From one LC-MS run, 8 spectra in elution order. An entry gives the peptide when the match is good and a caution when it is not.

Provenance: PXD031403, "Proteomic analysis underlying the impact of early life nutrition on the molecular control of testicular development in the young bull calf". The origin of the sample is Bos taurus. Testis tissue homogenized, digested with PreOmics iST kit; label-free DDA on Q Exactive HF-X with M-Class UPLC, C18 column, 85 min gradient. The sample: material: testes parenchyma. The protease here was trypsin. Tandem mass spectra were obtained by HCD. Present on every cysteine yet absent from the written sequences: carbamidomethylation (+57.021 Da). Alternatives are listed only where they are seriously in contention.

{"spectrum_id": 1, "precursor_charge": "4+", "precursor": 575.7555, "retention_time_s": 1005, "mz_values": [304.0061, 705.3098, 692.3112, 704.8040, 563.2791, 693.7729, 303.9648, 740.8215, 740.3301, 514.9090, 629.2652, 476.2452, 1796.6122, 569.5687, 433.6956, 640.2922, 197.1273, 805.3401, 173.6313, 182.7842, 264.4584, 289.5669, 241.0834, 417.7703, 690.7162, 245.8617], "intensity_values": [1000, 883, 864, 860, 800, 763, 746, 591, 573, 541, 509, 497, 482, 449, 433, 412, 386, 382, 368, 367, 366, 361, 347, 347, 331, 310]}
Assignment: LNPHRESDGASDEAEESGSQGK
Chance of being right: 0.90
Mods: none
Chemical formula: C90H142N30O41
Backbone bonds with an ion: 6 of 21
Fragment matches: 476.2452 -> y5 | 563.2791 -> y6 | 640.2922 -> b12++ | 692.3112 -> y7 | 704.8040 -> b13++ | 705.3098 -> b13++ M+1 | 740.3301 -> b14++

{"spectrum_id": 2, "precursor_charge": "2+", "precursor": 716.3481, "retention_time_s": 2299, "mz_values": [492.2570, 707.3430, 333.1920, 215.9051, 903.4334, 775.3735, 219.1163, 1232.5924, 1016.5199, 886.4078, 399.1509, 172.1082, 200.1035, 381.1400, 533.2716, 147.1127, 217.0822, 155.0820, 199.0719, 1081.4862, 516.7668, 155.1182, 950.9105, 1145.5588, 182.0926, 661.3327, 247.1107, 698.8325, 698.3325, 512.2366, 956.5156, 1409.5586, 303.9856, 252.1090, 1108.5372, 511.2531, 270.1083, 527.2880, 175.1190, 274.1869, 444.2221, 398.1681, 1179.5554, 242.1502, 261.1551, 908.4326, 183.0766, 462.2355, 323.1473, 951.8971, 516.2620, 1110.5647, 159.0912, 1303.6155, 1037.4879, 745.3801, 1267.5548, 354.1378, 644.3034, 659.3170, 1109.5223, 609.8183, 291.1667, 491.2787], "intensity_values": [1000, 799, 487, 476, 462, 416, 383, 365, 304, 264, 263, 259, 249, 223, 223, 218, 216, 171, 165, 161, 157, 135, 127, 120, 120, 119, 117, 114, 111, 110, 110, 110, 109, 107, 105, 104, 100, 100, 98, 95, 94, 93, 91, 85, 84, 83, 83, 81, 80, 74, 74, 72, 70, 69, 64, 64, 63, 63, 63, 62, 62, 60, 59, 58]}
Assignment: QASELQNQAEWK
Chance of being right: 0.99
Mods: none
Chemical formula: C61H94N18O22
Backbone bonds with an ion: 10 of 11
Fragment matches: 147.1127 -> y1 | 159.0912 -> immonium W | 172.1082 -> a2 | 182.0926 -> b2-H2O | 183.0766 -> b2-NH3 | 199.0719 -> int SE-H2O | 200.1035 -> b2 | 217.0822 -> int SE | 242.1502 -> int LQ | 270.1083 -> b3-NH3 | 333.1920 -> y2 | 398.1681 -> b4-H2O | 399.1509 -> b4-NH3 | 444.2221 -> y3-H2O | 462.2355 -> y3 | 511.2531 -> b5-H2O | 512.2366 -> b5-NH3 | 533.2716 -> y4 | 644.3034 -> y5-NH3 | 661.3327 -> y5 | 707.3430 -> parent-H2O++ | 775.3735 -> y6 | 886.4078 -> y7-NH3 | 903.4334 -> y7 | 1016.5199 -> y8 | 1081.4862 -> b10-H2O | 1145.5588 -> y9 | 1232.5924 -> y10

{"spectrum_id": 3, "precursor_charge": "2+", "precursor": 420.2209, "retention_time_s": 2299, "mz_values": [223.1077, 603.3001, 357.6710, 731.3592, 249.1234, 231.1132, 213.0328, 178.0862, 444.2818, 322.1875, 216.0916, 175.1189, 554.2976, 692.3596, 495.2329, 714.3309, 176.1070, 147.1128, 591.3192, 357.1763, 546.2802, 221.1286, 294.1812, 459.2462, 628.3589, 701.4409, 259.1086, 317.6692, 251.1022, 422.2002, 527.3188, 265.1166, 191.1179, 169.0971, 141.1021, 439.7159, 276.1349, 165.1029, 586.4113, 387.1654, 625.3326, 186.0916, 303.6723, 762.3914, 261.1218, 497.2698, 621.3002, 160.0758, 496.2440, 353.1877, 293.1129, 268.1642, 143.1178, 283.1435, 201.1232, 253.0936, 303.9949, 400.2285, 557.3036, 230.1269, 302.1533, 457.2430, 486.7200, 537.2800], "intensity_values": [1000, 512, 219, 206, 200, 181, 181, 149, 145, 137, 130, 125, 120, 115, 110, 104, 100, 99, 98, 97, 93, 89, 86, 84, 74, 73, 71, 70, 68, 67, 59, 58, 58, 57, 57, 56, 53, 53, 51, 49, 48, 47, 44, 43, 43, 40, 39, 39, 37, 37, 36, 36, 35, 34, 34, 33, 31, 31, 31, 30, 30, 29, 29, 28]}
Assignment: FTM[Oxidation]PSLK
Chance of being right: 0.80
Lower-ranked matches: FTMELAK (0.10)
Fragment matches (first sequence): 147.1128 -> y1 | 221.1286 -> a2 | 231.1132 -> b2-H2O | 249.1234 -> b2 | 444.2818 -> y4 | 527.3188 -> y5-CH4SO | 591.3192 -> y5 | 692.3596 -> y6
Looks chimeric with: SYEFQGSHFR (3+, m/z 419.86): 175.1189 -> y1 | 251.1022 -> b2 | 322.1875 -> y2 | 459.2462 -> y3 | 546.2802 -> y4 | 603.3001 -> y5 | 731.3592 -> y6

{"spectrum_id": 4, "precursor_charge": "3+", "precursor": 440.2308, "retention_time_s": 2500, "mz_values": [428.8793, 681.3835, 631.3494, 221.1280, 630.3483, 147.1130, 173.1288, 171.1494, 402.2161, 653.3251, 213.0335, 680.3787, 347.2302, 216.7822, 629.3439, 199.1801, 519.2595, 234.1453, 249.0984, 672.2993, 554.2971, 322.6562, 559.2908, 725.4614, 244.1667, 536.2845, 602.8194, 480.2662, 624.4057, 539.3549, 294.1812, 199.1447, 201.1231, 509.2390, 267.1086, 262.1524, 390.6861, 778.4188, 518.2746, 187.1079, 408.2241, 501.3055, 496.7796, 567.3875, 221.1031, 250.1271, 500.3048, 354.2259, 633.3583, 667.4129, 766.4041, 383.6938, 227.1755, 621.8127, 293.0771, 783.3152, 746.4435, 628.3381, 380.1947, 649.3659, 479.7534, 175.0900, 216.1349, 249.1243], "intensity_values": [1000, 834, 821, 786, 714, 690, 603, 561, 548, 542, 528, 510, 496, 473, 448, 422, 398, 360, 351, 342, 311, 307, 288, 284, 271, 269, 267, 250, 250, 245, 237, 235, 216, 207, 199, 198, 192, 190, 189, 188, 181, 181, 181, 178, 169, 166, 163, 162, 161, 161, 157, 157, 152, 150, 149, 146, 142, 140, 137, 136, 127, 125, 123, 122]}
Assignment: NPDNDRFILSK
Chance of being right: 0.90
Mods: none
Chemical formula: C57H91N17O19
Backbone bonds with an ion: 6 of 10
Fragment matches: 147.1130 -> y1 | 216.1349 -> y2-H2O | 234.1453 -> y2 | 347.2302 -> y3 | 402.2161 -> y10+++ | 496.7796 -> y8++ | 554.2971 -> y9++ | 602.8194 -> y10++

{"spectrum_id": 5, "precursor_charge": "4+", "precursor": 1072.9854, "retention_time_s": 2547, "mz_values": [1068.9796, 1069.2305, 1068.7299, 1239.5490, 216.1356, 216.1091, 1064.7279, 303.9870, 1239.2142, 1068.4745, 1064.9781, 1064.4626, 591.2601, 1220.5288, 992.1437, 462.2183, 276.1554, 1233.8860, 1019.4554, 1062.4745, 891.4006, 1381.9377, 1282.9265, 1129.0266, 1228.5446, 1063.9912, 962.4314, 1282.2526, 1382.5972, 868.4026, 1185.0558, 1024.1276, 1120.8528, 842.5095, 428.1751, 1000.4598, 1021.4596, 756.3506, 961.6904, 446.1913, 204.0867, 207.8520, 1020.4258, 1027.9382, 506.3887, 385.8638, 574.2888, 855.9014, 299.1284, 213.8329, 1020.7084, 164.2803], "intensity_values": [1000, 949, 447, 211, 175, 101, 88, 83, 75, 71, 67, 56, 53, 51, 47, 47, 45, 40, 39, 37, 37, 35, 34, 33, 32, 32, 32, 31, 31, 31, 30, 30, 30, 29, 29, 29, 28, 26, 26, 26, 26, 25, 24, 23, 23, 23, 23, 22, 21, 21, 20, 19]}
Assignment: QSTEKPEEAPQREPSCAEISLQTESGQAAEEGKDEGEEK
Chance of being right: 0.90
Mods: only the fixed ones
Chemical formula: C173H278N50O75S
Backbone bonds with an ion: 10 of 38
Fragment matches: 276.1554 -> y2 | 428.1751 -> b4-H2O | 446.1913 -> b4 | 462.2183 -> y4 | 574.2888 -> b5 | 591.2601 -> y5 | 891.4006 -> y8 | 1000.4598 -> b9 | 1019.4554 -> b18-NH3++ | 1027.9382 -> b18++ | 1068.4745 -> parent-H2O++++ | 1068.7299 -> parent-NH3++++ | 1068.9796 -> parent-NH3++++ M+1 | 1069.2305 -> parent-NH3++++ M+2 | 1120.8528 -> y31+++ | 1220.5288 -> y11 | 1239.2142 -> y34+++ | 1239.5490 -> y34+++ M+1

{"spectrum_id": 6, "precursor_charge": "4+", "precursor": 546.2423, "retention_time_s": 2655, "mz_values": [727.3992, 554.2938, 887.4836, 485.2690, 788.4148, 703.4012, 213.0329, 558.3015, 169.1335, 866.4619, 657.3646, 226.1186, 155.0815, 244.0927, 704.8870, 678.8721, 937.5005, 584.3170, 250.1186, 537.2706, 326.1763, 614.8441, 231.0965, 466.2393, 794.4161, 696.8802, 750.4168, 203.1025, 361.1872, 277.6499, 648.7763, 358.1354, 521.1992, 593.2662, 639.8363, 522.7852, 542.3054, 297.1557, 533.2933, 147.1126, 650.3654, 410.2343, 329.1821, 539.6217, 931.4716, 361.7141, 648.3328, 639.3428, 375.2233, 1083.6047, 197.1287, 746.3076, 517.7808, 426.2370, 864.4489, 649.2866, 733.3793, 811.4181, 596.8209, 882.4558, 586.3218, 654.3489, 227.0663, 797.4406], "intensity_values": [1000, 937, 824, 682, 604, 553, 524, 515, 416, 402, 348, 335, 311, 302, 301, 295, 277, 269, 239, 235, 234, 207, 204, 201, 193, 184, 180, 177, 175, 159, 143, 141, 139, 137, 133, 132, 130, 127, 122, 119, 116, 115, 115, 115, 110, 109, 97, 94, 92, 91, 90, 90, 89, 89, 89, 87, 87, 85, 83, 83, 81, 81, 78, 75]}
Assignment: YGDGEFTVQSTTGHCVHMR
Chance of being right: 0.60
Fragment matches: 593.2662 -> y10++ | 648.7763 -> y11-NH3++
Looks chimeric with: GPAYGLSAEVK (2+, m/z 546.29): 147.1126 -> y1 | 155.0815 -> b2 | 226.1186 -> b3 | 375.2233 -> y3 | 533.2933 -> y5 | 703.4012 -> y7 | 866.4619 -> y8 | 937.5005 -> y9

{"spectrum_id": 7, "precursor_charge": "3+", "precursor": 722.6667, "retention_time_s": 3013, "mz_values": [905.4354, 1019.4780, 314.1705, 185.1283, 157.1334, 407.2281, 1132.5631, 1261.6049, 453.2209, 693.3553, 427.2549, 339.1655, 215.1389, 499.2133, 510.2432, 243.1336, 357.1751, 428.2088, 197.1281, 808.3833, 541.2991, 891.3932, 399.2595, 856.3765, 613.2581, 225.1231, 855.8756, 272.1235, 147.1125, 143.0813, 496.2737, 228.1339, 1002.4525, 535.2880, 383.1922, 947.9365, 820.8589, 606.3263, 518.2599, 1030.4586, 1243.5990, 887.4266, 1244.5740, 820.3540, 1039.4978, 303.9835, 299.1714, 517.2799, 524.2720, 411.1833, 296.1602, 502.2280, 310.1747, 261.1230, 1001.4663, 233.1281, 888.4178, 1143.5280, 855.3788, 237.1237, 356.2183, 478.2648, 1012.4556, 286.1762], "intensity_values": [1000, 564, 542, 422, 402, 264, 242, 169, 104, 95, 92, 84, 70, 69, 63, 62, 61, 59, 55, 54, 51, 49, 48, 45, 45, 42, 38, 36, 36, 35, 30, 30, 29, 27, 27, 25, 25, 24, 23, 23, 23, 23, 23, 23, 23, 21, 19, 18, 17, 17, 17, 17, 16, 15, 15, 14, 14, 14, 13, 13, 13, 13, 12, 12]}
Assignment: AAELAATQAEEEEEEDFRK
Chance of being right: 0.90
Mods: none
Chemical formula: C90H140N24O38
Backbone bonds with an ion: 6 of 18
Fragment matches: 143.0813 -> b2 | 147.1125 -> y1 | 272.1235 -> b3 | 339.1655 -> y5-NH3++ | 820.3540 -> y13++ | 820.8589 -> y13++ M+1 | 855.8756 -> y14++ | 856.3765 -> y14++ M+1 | 891.3932 -> y15++ | 947.9365 -> y16++ | 1012.4556 -> y17++
Looks chimeric with: AIEINPDSAQPYK (2+, m/z 723.37): 185.1283 -> b2 | 310.1747 -> y2 | 314.1705 -> b3 | 407.2281 -> y3 | 427.2549 -> b4 | 535.2880 -> y4 | 541.2991 -> b5 | 606.3263 -> y5 | 693.3553 -> y6 | 808.3833 -> y7 | 905.4354 -> y8 | 1019.4780 -> y9 | 1039.4978 -> b10 | 1132.5631 -> y10 | 1261.6049 -> y11

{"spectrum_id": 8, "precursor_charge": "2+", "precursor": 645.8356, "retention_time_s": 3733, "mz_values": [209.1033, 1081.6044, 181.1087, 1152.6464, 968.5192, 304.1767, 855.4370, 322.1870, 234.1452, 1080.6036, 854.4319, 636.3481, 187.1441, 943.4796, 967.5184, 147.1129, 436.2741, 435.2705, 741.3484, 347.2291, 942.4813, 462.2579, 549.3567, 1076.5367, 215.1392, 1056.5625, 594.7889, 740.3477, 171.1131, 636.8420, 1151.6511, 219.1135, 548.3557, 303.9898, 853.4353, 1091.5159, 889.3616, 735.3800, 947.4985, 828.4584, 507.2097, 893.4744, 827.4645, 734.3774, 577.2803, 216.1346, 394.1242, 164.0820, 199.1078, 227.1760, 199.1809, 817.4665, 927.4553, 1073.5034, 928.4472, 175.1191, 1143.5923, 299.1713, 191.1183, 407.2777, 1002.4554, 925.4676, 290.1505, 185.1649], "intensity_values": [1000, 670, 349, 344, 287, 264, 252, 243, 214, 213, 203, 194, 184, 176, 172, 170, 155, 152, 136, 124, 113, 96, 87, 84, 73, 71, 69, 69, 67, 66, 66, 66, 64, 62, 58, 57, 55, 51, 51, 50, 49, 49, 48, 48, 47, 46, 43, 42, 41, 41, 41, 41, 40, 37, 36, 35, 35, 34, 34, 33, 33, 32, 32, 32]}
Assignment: TLEANEMLLEK
Chance of being right: 0.60
Fragment matches: 147.1129 -> y1 | 187.1441 -> a2 | 215.1392 -> b2 | 947.4985 -> y8 | 1076.5367 -> y9
Looks chimeric with: HALIIYDDLSK (2+, m/z 644.35): 209.1033 -> b2 | 234.1452 -> y2 | 322.1870 -> b3 | 347.2291 -> y3 | 435.2705 -> b4 | 462.2579 -> y4 | 548.3557 -> b5 | 577.2803 -> y5 | 740.3477 -> y6 | 853.4353 -> y7